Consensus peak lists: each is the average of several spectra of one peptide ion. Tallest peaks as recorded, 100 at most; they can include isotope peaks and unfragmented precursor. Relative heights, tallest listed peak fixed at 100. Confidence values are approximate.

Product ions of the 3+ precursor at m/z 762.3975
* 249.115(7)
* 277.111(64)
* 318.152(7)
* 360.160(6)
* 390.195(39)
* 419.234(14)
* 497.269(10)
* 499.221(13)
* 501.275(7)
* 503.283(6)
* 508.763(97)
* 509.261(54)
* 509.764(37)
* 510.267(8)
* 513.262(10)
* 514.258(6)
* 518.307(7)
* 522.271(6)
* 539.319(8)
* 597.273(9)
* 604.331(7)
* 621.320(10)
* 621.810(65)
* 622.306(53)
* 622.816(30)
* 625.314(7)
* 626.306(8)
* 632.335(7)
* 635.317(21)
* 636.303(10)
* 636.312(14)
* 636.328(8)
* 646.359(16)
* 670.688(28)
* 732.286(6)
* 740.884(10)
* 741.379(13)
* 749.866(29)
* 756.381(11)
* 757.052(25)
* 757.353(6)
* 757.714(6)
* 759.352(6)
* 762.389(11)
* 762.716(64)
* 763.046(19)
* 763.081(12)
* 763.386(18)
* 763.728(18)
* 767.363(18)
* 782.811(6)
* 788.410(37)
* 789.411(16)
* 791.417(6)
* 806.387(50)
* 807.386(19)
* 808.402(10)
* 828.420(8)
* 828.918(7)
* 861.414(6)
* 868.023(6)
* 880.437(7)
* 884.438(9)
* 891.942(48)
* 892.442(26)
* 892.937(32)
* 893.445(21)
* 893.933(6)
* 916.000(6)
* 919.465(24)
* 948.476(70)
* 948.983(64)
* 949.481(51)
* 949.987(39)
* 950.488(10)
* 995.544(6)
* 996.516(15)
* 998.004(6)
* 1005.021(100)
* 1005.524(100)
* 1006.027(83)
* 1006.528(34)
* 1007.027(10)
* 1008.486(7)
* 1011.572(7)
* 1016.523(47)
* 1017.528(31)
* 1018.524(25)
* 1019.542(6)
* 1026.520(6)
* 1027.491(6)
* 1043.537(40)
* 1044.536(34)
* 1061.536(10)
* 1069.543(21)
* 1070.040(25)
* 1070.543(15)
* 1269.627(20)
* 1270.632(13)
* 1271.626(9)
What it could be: {"FEIIERPGTPEPLC(+57.02)QVMLR": "99%"}
Modified residues: carbamidomethylation on C14
Formula: C101H165N27O29S2
Bonds covered: 12 of 18
Assigned peaks:
249.115  a2
277.111  b2
390.195  b3
419.234  y3
499.221  internal-PLC(+57.02)Q
501.275  y4-NH3
503.283  b4
508.763  y8++
509.261  y8++ 13C
509.764  y8++ 13C2
510.267  y8++ 13C3
513.262  b9-H2O++
518.307  y4
522.271  b9++
621.810  y10++
622.306  y10++ 13C
622.816  y10++ 13C2
626.306  b11-H2O++
635.317  b11++
646.359  y5
756.381  parent-H2O+++
762.389  parent+++
788.410  b6
789.411  b6 13C
806.387  y6
807.386  y6 13C
808.402  y6 13C2
884.438  b15++
891.942  y15++
892.442  y15++ 13C
892.937  y15++ 13C2
893.445  y15++ 13C3
919.465  y7
948.476  y16++
948.983  y16++ 13C
949.481  y16++ 13C2
949.987  y16++ 13C3
996.516  y17-NH3++
1005.021  y17++
1005.524  y17++ 13C
1006.027  y17++ 13C2
1006.528  y17++ 13C3
1016.523  y8
1017.528  y8 13C
1018.524  y8 13C2
1019.542  y8 13C3
1026.520  b9-NH3
1043.537  b9
1044.536  b9 13C
1069.543  y18++
1070.040  y18++ 13C
1070.543  y18++ 13C2
1269.627  b11
1270.632  b11 13C
1271.626  b11 13C2

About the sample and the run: The origin of the sample is Zea mays. The experiment used CID for fragmentation.